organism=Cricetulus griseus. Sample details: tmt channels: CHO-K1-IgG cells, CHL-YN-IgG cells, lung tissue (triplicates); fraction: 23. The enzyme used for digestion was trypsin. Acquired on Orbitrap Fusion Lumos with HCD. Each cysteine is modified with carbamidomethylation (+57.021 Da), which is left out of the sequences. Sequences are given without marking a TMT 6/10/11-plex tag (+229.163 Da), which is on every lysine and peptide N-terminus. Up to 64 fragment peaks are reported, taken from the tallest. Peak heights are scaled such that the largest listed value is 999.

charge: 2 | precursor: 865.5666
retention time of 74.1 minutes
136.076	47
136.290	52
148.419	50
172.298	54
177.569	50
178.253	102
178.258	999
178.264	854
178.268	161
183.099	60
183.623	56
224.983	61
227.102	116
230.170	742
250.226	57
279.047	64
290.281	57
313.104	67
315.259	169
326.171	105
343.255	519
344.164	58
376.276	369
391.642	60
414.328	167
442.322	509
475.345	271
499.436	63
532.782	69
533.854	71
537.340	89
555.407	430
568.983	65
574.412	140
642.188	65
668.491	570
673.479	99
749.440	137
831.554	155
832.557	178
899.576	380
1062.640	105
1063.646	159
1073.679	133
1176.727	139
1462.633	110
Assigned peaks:
136.076	immonium Y
227.102	internal PE
230.170	intact tag
315.259	a(1)
326.171	internal PEV
343.255	b(1)
376.276	y(1)
414.328	a(2)
442.322	b(2)
475.345	y(2)
555.407	b(3)
574.412	y(3)
668.491	b(4)
673.479	y(4)
831.554	b(5)
899.576	y(6)
1062.640	y(7)
First choice: LVILYPEVVVK
Confidence: 0.99
Mods: only the fixed ones; Molecular formula: C79[13C]8H146N14[15N]2O19; Theoretical neutral mass: 1729.1159 Da; Mass error: +1.6 ppm; Matched intensity: 54%; Bonds covered: 9 of 10; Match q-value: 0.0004; Organism: Cricetulus griseus